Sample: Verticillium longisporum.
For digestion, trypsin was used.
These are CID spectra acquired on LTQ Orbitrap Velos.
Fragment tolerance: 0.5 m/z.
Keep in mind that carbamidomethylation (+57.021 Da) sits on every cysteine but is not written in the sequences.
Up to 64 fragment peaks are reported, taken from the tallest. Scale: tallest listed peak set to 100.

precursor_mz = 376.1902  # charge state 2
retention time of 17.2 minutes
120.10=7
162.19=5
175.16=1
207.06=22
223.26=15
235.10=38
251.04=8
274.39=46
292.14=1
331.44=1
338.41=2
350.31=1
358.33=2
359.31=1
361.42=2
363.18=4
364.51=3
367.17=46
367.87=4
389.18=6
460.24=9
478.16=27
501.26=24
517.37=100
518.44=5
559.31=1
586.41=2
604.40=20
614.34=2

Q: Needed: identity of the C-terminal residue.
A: R, arginine.

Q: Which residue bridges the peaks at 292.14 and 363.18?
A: The gap equals 71.04 and corresponds to alanine (A), which has a residue mass of 71.04.

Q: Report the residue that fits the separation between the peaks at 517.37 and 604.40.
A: The step is 87.03; serine (S) has residue mass 87.03 and matches it.

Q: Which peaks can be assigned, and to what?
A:
y1 175.16
y3 389.18
y4 460.24
y5 517.37
y6 604.40
b2 235.10
b3 292.14
b4 363.18
b5 478.16
y6-H2O 586.41
a2 207.06
prec-H2O++ 367.17
y5 isotope 518.44

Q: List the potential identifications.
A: FSGADVR (confidence 99%)

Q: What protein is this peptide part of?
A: 5'-Nucleotidase C-terminal domain-containing protein (BN1708_000888, A0A0G4M8B5), residues 426 to 432 (not unique: other genes encoding it, 2).

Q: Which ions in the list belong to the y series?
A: y1, y3, y4, y5 and y6.

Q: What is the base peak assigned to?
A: The identity of the m/z 517.37 peak is y5: the last 5 residues (GADVR), charge 1+.